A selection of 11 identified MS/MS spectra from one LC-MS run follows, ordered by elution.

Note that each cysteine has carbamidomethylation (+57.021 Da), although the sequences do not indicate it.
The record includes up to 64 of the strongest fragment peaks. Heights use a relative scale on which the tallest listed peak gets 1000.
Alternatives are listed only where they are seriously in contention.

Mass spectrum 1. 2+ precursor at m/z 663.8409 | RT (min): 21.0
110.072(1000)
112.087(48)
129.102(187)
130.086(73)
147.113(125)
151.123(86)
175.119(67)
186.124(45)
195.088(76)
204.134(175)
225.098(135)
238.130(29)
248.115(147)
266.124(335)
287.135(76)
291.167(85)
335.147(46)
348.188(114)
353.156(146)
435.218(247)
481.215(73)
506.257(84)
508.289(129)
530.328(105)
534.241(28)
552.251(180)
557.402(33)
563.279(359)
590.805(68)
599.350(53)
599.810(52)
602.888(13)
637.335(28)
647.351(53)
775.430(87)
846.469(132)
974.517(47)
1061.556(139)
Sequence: AGHSQALVGASGSGK (almost certain, 99%)
Modifications: none | Formula: C54H91N19O20 | Error: -1.2 ppm | Residues the ladder does not order: A1-G2, L7-V8
Assignments: {"y1": 147.113, "y2": 204.134, "y3": 291.167, "y4": 348.188, "y5": 435.218, "y6": 506.257, "y7": 563.279, "y9": 775.430, "y10": 846.469, "y11": 974.517, "y12": 1061.556, "y13++": 599.810, "b3": 266.124, "b4": 353.156, "b5": 481.215, "b6": 552.251, "y1-H2O": 129.102, "y1-NH3": 130.086, "y2-H2O": 186.124, "y13-H2O++": 590.805, "b3-H2O": 248.115, "b4-H2O": 335.147, "b6-H2O": 534.241, "a3": 238.130, "int GH": 195.088, "int HS": 225.098, "int SQA": 287.135, "immonium H": 110.072}

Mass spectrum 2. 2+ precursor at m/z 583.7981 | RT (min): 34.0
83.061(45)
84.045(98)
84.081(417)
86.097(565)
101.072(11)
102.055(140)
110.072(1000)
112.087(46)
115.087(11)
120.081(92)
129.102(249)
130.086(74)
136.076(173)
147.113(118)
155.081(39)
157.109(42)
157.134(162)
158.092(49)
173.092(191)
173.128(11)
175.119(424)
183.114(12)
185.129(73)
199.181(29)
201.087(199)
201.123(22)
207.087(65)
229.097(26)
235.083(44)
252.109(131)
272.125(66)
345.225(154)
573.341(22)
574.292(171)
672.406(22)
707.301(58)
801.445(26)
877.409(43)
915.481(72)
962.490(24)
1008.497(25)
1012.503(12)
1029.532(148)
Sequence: HNNEVLDAVR (almost certain, 99%)
Modifications: none | Formula: C48H79N17O17 | Error: -2.0 ppm | Residues the ladder does not order: L6-D7, A8-V9
Assignments: {"y1": 175.119, "y3": 345.225, "y5": 573.341, "y6": 672.406, "y7": 801.445, "y8": 915.481, "y9": 1029.532, "b2": 252.109, "y1-H2O": 157.109, "y1-NH3": 158.092, "y9-NH3": 1012.503, "b2-NH3": 235.083, "immonium E-H2O": 84.045, "immonium L/I": 86.097, "immonium E": 102.055, "immonium H": 110.072, "immonium R-NH3": 112.087}

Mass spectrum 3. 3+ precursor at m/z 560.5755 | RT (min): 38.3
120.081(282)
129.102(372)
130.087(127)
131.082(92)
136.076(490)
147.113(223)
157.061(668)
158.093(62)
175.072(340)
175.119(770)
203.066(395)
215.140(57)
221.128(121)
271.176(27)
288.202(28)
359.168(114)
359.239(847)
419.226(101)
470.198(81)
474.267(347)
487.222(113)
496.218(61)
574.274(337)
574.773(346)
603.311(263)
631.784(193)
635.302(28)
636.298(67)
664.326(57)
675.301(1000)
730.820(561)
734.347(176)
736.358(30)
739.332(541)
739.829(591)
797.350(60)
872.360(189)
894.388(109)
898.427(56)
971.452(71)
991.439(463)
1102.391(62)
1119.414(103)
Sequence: SDQSDRPCMEDALR (almost certain, 99%)
Modifications: only the fixed ones | Formula: C64H106N22O27S2 | Error: +0.4 ppm | Residues the ladder does not order: S1-D2
Assignments: {"y1": 175.119, "y2": 288.202, "y3": 359.239, "y4": 474.267, "y5": 603.311, "y6": 734.347, "y7": 894.388, "y8": 991.439, "y8++": 496.218, "y9++": 574.274, "y10++": 631.784, "y11++": 675.301, "y12++": 739.332, "b2": 203.066, "y1-NH3": 158.093, "y2-NH3": 271.176, "y6-NH3++": 359.168, "y8-H2O++": 487.222, "y12-NH3++": 730.820, "a2": 175.072, "y9++ iso1": 574.773, "y12++ iso1": 739.829}

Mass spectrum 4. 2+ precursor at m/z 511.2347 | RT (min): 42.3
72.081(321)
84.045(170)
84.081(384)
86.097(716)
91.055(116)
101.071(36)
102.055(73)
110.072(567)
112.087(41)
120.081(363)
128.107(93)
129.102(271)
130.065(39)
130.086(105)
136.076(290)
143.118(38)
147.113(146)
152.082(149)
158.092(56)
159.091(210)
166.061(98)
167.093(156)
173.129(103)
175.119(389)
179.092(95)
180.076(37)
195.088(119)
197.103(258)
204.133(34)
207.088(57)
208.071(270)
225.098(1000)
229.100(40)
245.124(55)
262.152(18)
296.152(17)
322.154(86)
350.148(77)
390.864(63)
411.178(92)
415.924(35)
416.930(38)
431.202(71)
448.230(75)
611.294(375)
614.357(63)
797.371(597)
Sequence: SHWYWSR (almost certain, 99%)
Modifications: none | Formula: C49H60N14O11 | Error: -1.7 ppm | Protein: Sugar transport protein 1 (STP1, P23586) | Residues the ladder does not order: S1-H2
Assignments: {"y1": 175.119, "y2": 262.152, "y3": 448.230, "y4": 611.294, "y5": 797.371, "b2": 225.098, "b3": 411.178, "y1-NH3": 158.092, "y2-NH3": 245.124, "y3-NH3": 431.202, "b2-H2O": 207.088, "a2": 197.103, "int WY-CO": 322.154, "int WY": 350.148, "immonium H": 110.072, "immonium R-NH3": 112.087, "immonium Y": 136.076, "immonium W": 159.091}

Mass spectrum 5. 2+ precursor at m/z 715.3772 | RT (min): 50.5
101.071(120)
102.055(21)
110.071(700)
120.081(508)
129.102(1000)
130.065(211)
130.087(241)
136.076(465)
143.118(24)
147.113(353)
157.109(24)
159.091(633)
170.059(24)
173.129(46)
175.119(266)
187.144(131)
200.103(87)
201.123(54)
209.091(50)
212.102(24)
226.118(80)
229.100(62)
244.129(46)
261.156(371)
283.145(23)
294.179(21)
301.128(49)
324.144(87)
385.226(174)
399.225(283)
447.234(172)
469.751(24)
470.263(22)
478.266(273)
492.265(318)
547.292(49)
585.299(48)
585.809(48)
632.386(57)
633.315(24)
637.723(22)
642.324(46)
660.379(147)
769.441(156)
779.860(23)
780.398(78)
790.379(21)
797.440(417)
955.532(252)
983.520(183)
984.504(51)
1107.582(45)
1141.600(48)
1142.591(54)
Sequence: RKDFLHWWNK (almost certain, 99%)
Modifications: none | Formula: C69H96N20O14 | Error: -1.1 ppm | Protein: NADH dehydrogenase [ubiquinone] iron-sulfur protein 7, mitochondrial (At5g11770, Q42577) | Residues the ladder does not order: R1-F4
Assignments: {"y1": 147.113, "y2": 261.156, "y3": 447.234, "y4": 633.315, "b4": 547.292, "b5": 660.379, "b6": 797.440, "b6++": 399.225, "b7": 983.520, "b7++": 492.265, "b8++": 585.299, "b9++": 642.324, "y1-H2O": 129.102, "y1-NH3": 130.087, "y2-NH3": 244.129, "a5": 632.386, "a6": 769.441, "int WN": 301.128, "int HW": 324.144, "immonium H": 110.071, "immonium F": 120.081, "immonium W": 159.091}

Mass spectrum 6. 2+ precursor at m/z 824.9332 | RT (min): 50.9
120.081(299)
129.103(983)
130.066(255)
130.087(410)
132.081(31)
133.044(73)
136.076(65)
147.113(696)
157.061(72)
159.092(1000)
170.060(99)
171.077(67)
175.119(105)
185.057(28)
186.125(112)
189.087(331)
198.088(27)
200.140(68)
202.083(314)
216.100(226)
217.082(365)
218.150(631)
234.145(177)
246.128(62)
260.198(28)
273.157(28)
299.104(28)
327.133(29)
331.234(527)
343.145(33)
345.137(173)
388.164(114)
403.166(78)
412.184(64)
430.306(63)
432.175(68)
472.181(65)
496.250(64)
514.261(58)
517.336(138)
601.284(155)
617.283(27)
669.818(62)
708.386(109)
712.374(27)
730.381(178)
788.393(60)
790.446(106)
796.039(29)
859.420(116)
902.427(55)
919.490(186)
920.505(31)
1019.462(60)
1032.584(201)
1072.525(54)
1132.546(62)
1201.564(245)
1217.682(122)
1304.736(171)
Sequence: SEQSGKLECLSVLAK (almost certain, 99%)
Modifications: only the fixed ones | Formula: C69H121N19O25S | Error: +1.0 ppm | Residues the ladder does not order: S1-E2, G5-K6
Assignments: {"y1": 147.113, "y2": 218.150, "y3": 331.234, "y4": 430.306, "y5": 517.336, "y7": 790.446, "y8": 919.490, "y9": 1032.584, "y11": 1217.682, "y12": 1304.736, "b2": 217.082, "b3": 345.137, "b4": 432.175, "b6": 617.283, "b7": 730.381, "b8": 859.420, "b9": 1019.462, "b10": 1132.546, "y1-H2O": 129.103, "y1-NH3": 130.087, "y2-H2O": 200.140, "y13-NH3++": 708.386, "b3-H2O": 327.133, "b7-H2O": 712.374, "b11-H2O": 1201.564, "b11-H2O++": 601.284, "a2": 189.087, "int GK": 186.125, "int QS-H2O": 198.088, "int QS": 216.100, "int SGK": 273.157, "int LEC": 403.166, "immonium C(cam)": 133.044}

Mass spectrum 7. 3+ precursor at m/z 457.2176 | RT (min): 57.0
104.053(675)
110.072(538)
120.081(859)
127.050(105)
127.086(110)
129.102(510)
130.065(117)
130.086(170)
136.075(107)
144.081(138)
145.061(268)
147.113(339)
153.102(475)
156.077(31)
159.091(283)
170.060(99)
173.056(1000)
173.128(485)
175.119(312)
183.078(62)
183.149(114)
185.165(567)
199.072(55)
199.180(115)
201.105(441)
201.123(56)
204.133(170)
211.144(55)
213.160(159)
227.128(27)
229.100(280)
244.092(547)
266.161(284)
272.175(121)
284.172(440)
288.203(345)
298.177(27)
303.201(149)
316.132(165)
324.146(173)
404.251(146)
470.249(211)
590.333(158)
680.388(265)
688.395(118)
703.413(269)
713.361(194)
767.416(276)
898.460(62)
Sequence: DGAMPMSPLWHK (almost certain, 99%)
Modifications: none | Formula: C61H92N16O16S2 | Error: -0.7 ppm | Residues the ladder does not order: D1-G2, M4-P5, P8-L9
Assignments: {"y1": 147.113, "y2": 284.172, "y3": 470.249, "y5": 680.388, "y6": 767.416, "y7": 898.460, "b2": 173.056, "b3": 244.092, "y1-H2O": 129.102, "y1-NH3": 130.086, "y2-H2O": 266.161, "a2": 145.061, "int PL-CO": 183.149, "int MP-CO": 201.105, "int PL": 211.144, "int MP": 229.100, "int SPL": 298.177, "int PMS": 316.132, "int WH": 324.146, "immonium M": 104.053, "immonium H": 110.072, "immonium W": 159.091}

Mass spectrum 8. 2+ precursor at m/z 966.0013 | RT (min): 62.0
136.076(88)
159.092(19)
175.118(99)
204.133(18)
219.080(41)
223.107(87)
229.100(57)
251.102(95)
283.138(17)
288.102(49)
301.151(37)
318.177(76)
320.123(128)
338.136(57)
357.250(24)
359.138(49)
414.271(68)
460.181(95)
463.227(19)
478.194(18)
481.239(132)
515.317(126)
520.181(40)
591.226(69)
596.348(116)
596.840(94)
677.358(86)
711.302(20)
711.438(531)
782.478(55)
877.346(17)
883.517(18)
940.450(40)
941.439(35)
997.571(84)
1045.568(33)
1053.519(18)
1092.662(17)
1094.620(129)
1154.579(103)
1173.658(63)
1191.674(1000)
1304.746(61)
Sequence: SYSMSALPPNTAPVTGPIK (almost certain, 99%)
Modifications: none | Formula: C86H139N21O27S | Error: +0.5 ppm | Residues the ladder does not order: S1-Y2, M4-A6, P13-V14, P17-K19
Assignments: {"y3": 357.250, "y4": 414.271, "y5": 515.317, "y7": 711.438, "y8": 782.478, "y9": 883.517, "y10": 997.571, "y11": 1094.620, "y12": 1191.674, "y12++": 596.348, "y13": 1304.746, "b2": 251.102, "b3": 338.136, "y12-H2O": 1173.658, "b3-H2O": 320.123, "a2": 223.107, "int SM": 219.080, "int PPNTA": 481.239, "immonium Y": 136.076}

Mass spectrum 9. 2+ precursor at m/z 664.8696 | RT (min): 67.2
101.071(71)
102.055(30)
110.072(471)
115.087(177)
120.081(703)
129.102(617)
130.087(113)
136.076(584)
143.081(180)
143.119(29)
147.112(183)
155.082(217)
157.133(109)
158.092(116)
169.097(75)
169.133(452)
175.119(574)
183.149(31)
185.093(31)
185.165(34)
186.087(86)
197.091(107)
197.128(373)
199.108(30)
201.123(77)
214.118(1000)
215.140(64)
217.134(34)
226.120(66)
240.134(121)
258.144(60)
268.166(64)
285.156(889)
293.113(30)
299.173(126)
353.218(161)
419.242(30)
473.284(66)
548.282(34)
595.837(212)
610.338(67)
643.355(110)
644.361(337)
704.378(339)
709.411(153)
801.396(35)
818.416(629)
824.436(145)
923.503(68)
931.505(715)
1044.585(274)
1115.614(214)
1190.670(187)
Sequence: VNALLNGVEIMR (almost certain, 99%)
Modifications: none | Formula: C57H101N17O17S | Error: -2.7 ppm | Residues the ladder does not order: V1-N2, G7-V8, I10-M11
Assignments: {"y1": 175.119, "y3": 419.242, "y4": 548.282, "y6": 704.378, "y7": 818.416, "y8": 931.505, "y9": 1044.585, "y10": 1115.614, "b2": 214.118, "b3": 285.156, "y1-NH3": 158.092, "y7-NH3": 801.396, "b2-NH3": 197.091, "int NA": 186.087, "int NAL": 299.173, "immonium E": 102.055}
Likely also present: AATDPVFPPGIVDVHGIQR/3 at m/z 663.69, with b2 143.081, y4 473.284, y5 610.338, y6 709.411, y7 824.436, y8 923.503, y11 1190.670

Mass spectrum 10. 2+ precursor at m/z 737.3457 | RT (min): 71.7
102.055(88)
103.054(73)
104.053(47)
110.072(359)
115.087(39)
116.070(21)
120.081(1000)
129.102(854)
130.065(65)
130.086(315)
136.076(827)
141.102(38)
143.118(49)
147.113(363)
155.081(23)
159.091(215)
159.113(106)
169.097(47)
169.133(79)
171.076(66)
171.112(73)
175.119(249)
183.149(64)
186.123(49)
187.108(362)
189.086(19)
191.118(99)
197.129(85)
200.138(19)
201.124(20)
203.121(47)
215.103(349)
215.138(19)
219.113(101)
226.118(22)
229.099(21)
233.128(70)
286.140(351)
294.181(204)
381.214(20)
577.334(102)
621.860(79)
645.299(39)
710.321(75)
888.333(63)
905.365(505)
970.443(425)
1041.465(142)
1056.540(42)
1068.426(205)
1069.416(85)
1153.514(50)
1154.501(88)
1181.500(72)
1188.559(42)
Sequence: DVAFAPYGEYWR (almost certain, 99%)
Modifications: none | Formula: C71H92N16O19 | Error: +3.0 ppm | Residues the ladder does not order: D1-V2, P6-Y7, G8-W11
Assignments: {"y1": 175.119, "y5": 710.321, "y7": 970.443, "y8": 1041.465, "y9": 1188.559, "b2": 215.103, "b3": 286.140, "a2": 187.108, "int AP-CO": 141.102, "int VA-CO": 143.118, "int AP": 169.097, "int VA": 171.112, "int AF-CO": 191.118, "int AF": 219.113, "immonium E": 102.055, "immonium F": 120.081, "immonium Y": 136.076, "immonium W": 159.091}

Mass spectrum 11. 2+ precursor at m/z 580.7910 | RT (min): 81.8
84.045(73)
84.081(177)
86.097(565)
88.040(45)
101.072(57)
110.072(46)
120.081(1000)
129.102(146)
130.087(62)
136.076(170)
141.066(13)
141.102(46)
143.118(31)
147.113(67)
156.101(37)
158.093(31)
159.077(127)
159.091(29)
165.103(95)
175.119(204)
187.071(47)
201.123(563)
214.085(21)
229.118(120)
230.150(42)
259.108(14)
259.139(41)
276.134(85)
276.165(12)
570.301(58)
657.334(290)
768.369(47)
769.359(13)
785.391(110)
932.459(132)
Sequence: DIFQSFFTR (almost certain, 99%)
Modifications: none | Formula: C55H77N13O15 | Error: +1.1 ppm | Residues the ladder does not order: D1-I2
Assignments: {"y1": 175.119, "y2": 276.165, "y4": 570.301, "y5": 657.334, "y6": 785.391, "y7": 932.459, "b2": 229.118, "y1-NH3": 158.093, "y2-NH3": 259.139, "y6-NH3": 768.369, "a1": 88.040, "a2": 201.123, "int FQ": 276.134, "immonium Q-NH3": 84.045, "immonium L/I": 86.097, "immonium Q": 101.072, "immonium F": 120.081}

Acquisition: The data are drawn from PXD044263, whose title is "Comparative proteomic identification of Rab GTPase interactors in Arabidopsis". Organism: Arabidopsis thaliana. Sample details: strain: Col-0; material: roots; treatment: naphthyl acetic acid; dose: 5 µM; time: 3 days after treatment (17 days growth); medium: 0.3x Murashige and Skoog, 1% sucrose, liquid; extract: anti-GFP co-immunoprecipitation of crosslinked microsomes. The digest was prepared with trypsin. Instrument used: Q Exactive.